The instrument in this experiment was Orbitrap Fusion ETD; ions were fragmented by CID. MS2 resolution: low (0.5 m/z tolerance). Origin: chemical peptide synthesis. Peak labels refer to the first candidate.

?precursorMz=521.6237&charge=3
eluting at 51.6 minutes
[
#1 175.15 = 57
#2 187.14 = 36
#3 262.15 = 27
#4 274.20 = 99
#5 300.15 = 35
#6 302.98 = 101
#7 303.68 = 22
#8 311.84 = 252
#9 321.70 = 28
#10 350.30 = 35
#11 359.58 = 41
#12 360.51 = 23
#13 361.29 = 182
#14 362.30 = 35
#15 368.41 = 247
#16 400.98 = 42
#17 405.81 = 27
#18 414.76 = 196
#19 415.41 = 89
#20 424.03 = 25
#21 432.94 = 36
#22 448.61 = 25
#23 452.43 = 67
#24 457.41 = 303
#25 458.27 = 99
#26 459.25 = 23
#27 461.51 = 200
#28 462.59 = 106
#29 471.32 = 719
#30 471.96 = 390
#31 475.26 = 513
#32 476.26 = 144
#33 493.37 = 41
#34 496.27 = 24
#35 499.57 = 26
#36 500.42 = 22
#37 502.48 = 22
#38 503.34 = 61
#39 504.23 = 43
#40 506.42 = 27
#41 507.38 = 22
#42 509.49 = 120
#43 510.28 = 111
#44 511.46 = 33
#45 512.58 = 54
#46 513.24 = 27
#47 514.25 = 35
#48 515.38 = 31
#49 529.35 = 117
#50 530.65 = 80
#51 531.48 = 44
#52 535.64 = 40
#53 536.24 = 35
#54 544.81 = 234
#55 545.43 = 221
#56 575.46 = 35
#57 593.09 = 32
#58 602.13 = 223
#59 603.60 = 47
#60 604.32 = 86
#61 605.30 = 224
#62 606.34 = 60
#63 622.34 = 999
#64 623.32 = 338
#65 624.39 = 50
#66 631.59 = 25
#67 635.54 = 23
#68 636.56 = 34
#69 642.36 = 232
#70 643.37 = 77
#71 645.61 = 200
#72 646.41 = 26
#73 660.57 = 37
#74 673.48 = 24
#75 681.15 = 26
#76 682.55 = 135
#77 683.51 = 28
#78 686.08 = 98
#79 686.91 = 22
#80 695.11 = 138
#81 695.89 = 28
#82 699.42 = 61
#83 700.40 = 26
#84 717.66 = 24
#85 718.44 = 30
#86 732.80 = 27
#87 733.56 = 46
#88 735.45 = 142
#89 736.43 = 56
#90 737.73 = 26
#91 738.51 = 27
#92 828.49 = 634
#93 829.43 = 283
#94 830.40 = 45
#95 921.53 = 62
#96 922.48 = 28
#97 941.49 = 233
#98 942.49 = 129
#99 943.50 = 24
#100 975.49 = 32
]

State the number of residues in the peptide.
Peptide length = 14 residues.

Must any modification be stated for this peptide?
Nope.

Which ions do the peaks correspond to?
175.15 is y1, 274.20 is y2, 311.84 is y5^2+, 361.29 is y3, 362.30 is y3 M+1, 368.41 is y6^2+, 414.76 is b8^2+, 461.51 is y8^2+, 471.32 is b9^2+, 475.26 is y4, 476.26 is y4 M+1, 529.35 is b5, 544.81 is b10^2+, 602.13 is b11^2+, 604.32 is y5-18, 605.30 is y5-17, 606.34 is y5-17 M+1, 622.34 is y5, 623.32 is y5 M+1, 642.36 is b6, 643.37 is b6 M+1, 645.61 is b12^2+, 682.55 is y12^2+, 686.08 is b13-18^2+, 695.11 is b13^2+, 699.42 is b7, 700.40 is b7 M+1, 735.45 is y6, 736.43 is y6 M+1, 828.49 is b8, 829.43 is b8 M+1, 921.53 is y8, 922.48 is y8 M+1, 941.49 is b9, 942.49 is b9 M+1

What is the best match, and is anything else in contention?
1. KADTLIGEIFNSVR (99%)